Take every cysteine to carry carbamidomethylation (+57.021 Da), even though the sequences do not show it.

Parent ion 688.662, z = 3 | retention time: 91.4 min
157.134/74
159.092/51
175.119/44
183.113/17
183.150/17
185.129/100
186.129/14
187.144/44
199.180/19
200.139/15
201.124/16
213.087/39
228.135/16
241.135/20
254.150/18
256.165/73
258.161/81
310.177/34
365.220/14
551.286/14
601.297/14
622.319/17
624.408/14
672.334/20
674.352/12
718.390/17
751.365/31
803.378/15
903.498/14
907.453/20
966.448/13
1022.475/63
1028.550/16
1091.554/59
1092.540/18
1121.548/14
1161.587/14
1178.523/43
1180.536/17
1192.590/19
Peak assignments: {"y2 +YK": 310.18, "y4 +YQ": 601.30, "y5 +A": 672.33, "y6 +M": 803.38, "y7 +Y": 966.45, "y9 +PD": 1178.52, "b2 +LS": 201.12, "b2-H2O": 183.11, "b3-H2O": 254.15}
Shortlist:
* LSAINAGSATPDYMAYQYK (90%)
PTMs: none
Formula: C92H138N22O30S
Matched intensity: 16%
Bonds covered: 7 of 18

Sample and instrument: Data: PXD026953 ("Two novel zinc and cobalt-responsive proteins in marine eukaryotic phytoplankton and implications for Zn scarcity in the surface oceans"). Experimental condition: organism: Thalassiosira pseudonana; strain: CCMP1335; material: whole cells; treatment: cobalt added (no zinc); time: log phase; medium: EDTA-buffered trace metal seawater medium. Cleaved with trypsin. The peptides were measured on Q Exactive.